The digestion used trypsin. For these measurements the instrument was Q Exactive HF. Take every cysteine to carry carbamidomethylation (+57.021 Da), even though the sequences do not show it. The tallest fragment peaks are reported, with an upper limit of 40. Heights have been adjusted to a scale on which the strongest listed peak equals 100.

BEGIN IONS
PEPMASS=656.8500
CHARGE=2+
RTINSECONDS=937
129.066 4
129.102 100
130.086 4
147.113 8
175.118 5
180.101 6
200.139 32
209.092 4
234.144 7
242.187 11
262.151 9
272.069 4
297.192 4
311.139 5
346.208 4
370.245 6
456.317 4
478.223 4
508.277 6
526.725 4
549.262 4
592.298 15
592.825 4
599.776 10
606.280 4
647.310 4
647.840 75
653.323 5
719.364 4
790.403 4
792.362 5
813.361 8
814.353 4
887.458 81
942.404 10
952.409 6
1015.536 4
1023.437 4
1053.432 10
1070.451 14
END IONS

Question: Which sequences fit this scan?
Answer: EPAKPALQSESR, probability 90%

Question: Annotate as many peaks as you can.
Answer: 175.118: y1; 262.151: y2; 478.223: y4; 606.280: y5; 719.364: y6; 790.403: y7; 887.458: y8; 1015.536: y9; 508.277: y9^2; 209.092: b2-18; 647.840: prec-18^2; 297.192: internal-PAK

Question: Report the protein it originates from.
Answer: Obscurin (A0A7M7QAM3), residues 2392 to 2403 (other genes whose proteins hold it: 8).